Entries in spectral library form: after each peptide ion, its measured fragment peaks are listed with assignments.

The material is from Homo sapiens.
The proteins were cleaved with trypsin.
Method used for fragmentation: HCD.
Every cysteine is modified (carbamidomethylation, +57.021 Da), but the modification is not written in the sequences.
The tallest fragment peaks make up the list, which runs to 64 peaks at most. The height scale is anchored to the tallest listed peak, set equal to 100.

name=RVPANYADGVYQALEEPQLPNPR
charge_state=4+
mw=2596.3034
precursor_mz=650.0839
M/Z abundance annotation
101.071 13 imm. Q
102.056 21 imm. E
120.081 87
129.102 18
136.076 100 imm. Y
143.118 48
147.113 17
157.134 19
159.092 20
171.113 25
175.119 28 y1
185.129 18
197.128 13
200.140 16
201.124 35
205.098 21
214.119 14
215.139 14
226.119 18
228.135 32
229.118 27
241.081 11
243.134 16
249.123 13
270.181 17
272.172 14 y2
276.136 34
285.156 11
292.130 25
306.159 12
312.156 12
334.155 29
341.146 10
347.207 14
359.205 69
375.203 76
411.234 35 y7++
423.200 21
458.272 14
483.268 83 y4
511.267 46
522.263 10 b10++
530.299 27
538.310 53 b5
561.281 14
596.356 22 y5
621.341 21
701.371 17 b6
703.345 19 b13++
728.334 13
735.383 69
740.359 12
796.382 7
804.393 11
821.465 60 y7
860.933 12
925.459 15
944.460 24 b9
945.451 18
950.493 13 y8
1021.511 13 y18-H2O++
1043.535 25 b10
1044.525 13
1079.540 15 y9
Confidence: 99%

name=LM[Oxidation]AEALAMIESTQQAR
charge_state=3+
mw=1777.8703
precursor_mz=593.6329
M/Z abundance annotation
120.082 2
129.104 2
167.057 3
169.135 15
175.120 11 y1
180.104 6
189.089 2 int ST
201.089 4 int AE
215.141 4 int IE-CO
217.139 17 int MI-CO
219.082 6 int M[Oxidation]A
221.087 7
239.097 18
243.135 5 int IE
245.134 7 int MI
246.159 10 y2
261.128 6 b2
268.980 2
272.126 3 int AEA
285.012 27
299.065 19
332.166 2 b3
344.978 3
355.073 100
373.083 3
374.218 10 y3
385.212 2 int AEAL
415.041 3
418.999 6
419.161 3 int M[Oxidation]AEA
456.251 2
461.208 3 b4
468.249 2 b5-CH4SO
502.278 21 y4
516.254 3
532.250 7 b5
539.290 2
581.334 3 b6-CH4SO
587.290 2
603.326 16 y5
604.319 7
629.343 3
645.337 7 b6
652.372 3 b7-CH4SO
654.339 3
673.334 3 y6-NH3
683.340 2
688.381 2 a7
690.360 60 y6
700.375 4
716.373 26 b7
734.131 2
734.325 3
736.154 2
783.395 7
784.412 2
801.390 11 y7-H2O
819.404 66 y7
829.417 2
847.412 18 b8
918.635 2
932.487 24 y8
985.354 2
1063.522 3 y9
Confidence: 99%